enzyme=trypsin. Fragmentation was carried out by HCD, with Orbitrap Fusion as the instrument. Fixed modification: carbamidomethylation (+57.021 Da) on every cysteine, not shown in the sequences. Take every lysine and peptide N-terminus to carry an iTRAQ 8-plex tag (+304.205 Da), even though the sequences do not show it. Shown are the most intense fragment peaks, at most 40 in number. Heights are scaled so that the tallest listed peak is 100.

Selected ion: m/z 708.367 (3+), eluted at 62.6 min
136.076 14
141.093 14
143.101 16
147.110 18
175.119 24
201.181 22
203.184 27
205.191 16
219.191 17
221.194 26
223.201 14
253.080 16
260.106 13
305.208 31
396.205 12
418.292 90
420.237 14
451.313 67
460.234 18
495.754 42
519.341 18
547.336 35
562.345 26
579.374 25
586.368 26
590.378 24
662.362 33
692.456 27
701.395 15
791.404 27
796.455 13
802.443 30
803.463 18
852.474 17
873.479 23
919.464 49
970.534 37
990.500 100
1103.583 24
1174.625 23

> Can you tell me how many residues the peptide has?
Peptide length = 17 residues.

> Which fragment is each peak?
175.119 = y1 | 586.368 = y5 | 701.395 = y6 | 802.443 = y7 | 873.479 = y8 | 970.534 = y9 | 519.341 = b2 | 590.378 = b3 | 852.474 = b5

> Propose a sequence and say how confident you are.
  ITAFDADDPATDNALLR (0.99)
Apparently also in the isolation window: IEDEQALAMQLQK (3+), giving 547.336 = b2 | 579.374 = y2 | 662.362 = b3 | 692.456 = y3 | 791.404 = b4 | 919.464 = b5 | 990.500 = b6 | 1103.583 = b7 | 1174.625 = b8